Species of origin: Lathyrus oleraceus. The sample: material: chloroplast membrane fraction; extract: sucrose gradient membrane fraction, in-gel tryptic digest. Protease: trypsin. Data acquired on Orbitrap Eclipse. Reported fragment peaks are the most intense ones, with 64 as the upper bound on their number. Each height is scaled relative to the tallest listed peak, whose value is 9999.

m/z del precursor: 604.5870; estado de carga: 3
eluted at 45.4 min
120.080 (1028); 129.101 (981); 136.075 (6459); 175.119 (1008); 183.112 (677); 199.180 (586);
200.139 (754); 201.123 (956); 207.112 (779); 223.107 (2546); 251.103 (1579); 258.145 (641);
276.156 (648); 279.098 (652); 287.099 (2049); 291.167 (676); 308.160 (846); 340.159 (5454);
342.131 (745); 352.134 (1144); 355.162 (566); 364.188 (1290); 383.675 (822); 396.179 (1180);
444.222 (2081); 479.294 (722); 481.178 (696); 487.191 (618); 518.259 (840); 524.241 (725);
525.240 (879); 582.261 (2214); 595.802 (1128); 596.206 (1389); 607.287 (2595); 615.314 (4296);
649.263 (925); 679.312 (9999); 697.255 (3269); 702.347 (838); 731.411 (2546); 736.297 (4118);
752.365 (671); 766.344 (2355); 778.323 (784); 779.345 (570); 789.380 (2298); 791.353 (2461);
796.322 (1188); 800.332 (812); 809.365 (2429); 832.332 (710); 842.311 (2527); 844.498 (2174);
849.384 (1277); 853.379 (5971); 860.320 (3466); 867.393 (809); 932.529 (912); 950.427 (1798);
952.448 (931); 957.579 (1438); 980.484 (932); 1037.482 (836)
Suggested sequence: M[+15.9949]GFEDTYVSSPGSM[+15.9949]SGK [secure]
Calculated mass: 1810.7390 Da
Precursor error: +0.1 ppm
Explained intensity: 56%
Cleavages seen: 11 of 16
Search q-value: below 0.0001
Protein: Photosynthetic NDH subunit of subcomplex B 2, chloroplastic (KIW84_032995, A0A9D4XZ08)
Location: 301-317
Precursor neutral mass: 1810.739 Da
Ion assignments:
120.080 (1028) <immonium F>; 129.101 (981) <y1-18>; 136.075 (6459) <immonium Y>; 175.119 (1008) <?>; 183.112 (677) <?>; 199.180 (586) <?>;
200.139 (754) <?>; 201.123 (956) <?>; 207.112 (779) <?>; 223.107 (2546) <?>; 251.103 (1579) <?>; 258.145 (641) <?>;
276.156 (648) <?>; 279.098 (652) <?>; 287.099 (2049) <?>; 291.167 (676) <y3>; 308.160 (846) <y7-64^2>; 340.159 (5454) <y7^2>;
342.131 (745) <?>; 352.134 (1144) <b3>; 355.162 (566) <?>; 364.188 (1290) <int(TYV)>; 383.675 (822) <y8^2>; 396.179 (1180) <?>;
444.222 (2081) <?>; 479.294 (722) <?>; 481.178 (696) <b4>; 487.191 (618) <?>; 518.259 (840) <y6-64>; 524.241 (725) <?>;
525.240 (879) <y5>; 582.261 (2214) <y6>; 595.802 (1128) <?>; 596.206 (1389) <b5>; 607.287 (2595) <?>; 615.314 (4296) <y7-64>;
649.263 (925) <?>; 679.312 (9999) <y7>; 697.255 (3269) <b6>; 702.347 (838) <y8-64>; 731.411 (2546) <?>; 736.297 (4118) <?>;
752.365 (671) <?>; 766.344 (2355) <y8>; 778.323 (784) <?>; 779.345 (570) <?>; 789.380 (2298) <y9-64>; 791.353 (2461) <?>;
796.322 (1188) <b7-64>; 800.332 (812) <?>; 809.365 (2429) <?>; 832.332 (710) <?>; 842.311 (2527) <b7-18>; 844.498 (2174) <?>;
849.384 (1277) <?>; 853.379 (5971) <y9>; 860.320 (3466) <b7>; 867.393 (809) <?>; 932.529 (912) <?>; 950.427 (1798) <?>;
952.448 (931) <y10>; 957.579 (1438) <?>; 980.484 (932) <?>; 1037.482 (836) <?>